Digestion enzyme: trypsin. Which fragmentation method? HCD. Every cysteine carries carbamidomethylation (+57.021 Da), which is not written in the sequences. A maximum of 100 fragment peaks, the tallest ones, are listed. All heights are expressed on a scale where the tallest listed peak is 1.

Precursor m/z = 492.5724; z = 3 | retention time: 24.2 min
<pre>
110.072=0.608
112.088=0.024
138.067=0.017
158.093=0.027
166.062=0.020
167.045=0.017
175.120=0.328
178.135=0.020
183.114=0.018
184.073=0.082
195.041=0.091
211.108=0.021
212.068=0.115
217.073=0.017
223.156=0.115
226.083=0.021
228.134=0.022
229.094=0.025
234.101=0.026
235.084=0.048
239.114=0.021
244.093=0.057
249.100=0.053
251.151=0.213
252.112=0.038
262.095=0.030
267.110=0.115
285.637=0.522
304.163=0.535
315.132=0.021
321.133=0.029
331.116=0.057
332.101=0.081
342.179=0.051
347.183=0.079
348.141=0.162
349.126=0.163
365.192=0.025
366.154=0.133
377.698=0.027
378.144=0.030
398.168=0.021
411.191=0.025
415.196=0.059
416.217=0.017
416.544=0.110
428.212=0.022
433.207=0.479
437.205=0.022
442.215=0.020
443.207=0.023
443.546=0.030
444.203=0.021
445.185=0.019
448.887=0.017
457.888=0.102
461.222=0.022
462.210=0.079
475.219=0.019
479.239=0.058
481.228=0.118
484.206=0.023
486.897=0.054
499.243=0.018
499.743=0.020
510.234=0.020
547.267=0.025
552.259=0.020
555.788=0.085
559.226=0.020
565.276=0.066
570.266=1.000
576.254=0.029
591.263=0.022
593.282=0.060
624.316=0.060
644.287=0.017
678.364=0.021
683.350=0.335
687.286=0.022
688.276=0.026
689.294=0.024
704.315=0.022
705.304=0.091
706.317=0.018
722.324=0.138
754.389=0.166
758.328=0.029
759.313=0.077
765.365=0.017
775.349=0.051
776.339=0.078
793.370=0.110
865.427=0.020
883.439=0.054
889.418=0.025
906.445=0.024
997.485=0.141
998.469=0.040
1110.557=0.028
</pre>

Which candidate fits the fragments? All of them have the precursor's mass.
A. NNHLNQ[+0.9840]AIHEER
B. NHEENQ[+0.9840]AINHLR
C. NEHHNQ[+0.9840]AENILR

Answer: A
Tally of matched b and y ions: 23 for A, 2 for B and 2 for C.

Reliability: 99%
Fragment ions: 110.072 = imm(H), 112.088 = imm(R-NH3), 158.093 = y1-NH3+, 175.120 = y1+, 212.068 = b2-NH3+, 223.156 = HL-CO internal, 228.134 = LN internal, 229.094 = b2+, 239.114 = HE-CO internal, 244.093 = NQ[+0.9840] internal, 249.100 = HE-H2O internal, 251.151 = HL internal, 252.112 = NH internal, 267.110 = HE internal, 285.637 = y4++, 304.163 = y2+, 315.132 = NQ[+0.9840]A internal, 342.179 = y5++, 348.141 = b3-H2O+, 349.126 = b3-NH3+, 366.154 = b3+, 377.698 = y6++, 415.196 = y3-H2O+, 416.544 = y10+++, 433.207 = y3+, 442.215 = y7++, 462.210 = b4-NH3+, 479.239 = b4+, 486.897 = p-NH3+++, 499.243 = y8++, 499.743 = y8++ 13C, 547.267 = y9-NH3++, 552.259 = y4-H2O+, 555.788 = y9++, 570.266 = y4+, 576.254 = b5-NH3+, 593.282 = b5+, 624.316 = y10++, 683.350 = y5+, 704.315 = b6-H2O+, 705.304 = b6-NH3+, 722.324 = b6+, 754.389 = y6+, 765.365 = a7+, 775.349 = b7-H2O+, 776.339 = b7-NH3+, 793.370 = b7+, 865.427 = y7-H2O+, 883.439 = y7+, 889.418 = b8-NH3+, 906.445 = b8+, 997.485 = y8+, 1110.557 = y9+